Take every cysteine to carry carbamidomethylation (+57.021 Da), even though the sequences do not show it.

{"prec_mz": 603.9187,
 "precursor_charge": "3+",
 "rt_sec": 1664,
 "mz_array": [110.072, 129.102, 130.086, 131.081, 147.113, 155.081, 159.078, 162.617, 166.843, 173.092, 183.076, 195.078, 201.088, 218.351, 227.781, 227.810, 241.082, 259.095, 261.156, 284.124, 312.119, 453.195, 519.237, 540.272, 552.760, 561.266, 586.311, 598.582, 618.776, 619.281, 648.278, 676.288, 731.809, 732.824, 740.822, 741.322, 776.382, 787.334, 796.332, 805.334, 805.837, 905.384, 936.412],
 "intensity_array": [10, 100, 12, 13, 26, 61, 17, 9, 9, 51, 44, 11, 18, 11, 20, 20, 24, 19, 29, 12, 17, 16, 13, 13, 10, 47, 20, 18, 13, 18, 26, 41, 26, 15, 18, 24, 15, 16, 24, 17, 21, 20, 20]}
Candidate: EAEEDDGKCKEEENK (0.99)
Molecular formula: C70H112N20O34S
Monoisotopic mass: 1808.7371 Da
Mass error: -1.5 ppm
Backbone bonds with an ion: 11 of 14
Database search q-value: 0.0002
Species: Mus musculus
Fragment ions: y1 147.11, y2 261.16, y2++ 131.08, y4 519.24, y5 648.28, y6 776.38, y7 936.41, y9++ 561.27, y10++ 618.78, y11++ 676.29, y12++ 740.82, y13++ 805.33, b2 201.09, y1-H2O 129.10, y1-NH3 130.09, y9-NH3++ 552.76, y12-H2O++ 731.81, y13-H2O++ 796.33, b2-H2O 183.08, b3-H2O 312.12, a2 173.09, y10++ M+1 619.28, y12++ M+1 741.32, y13++ M+1 805.84

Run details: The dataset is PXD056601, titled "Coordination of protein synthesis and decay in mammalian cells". The sample is from Mus musculus. The proteins had been digested by trypsin. The mass spectrometer used was Orbitrap Exploris 480, with HCD as the fragmentation method.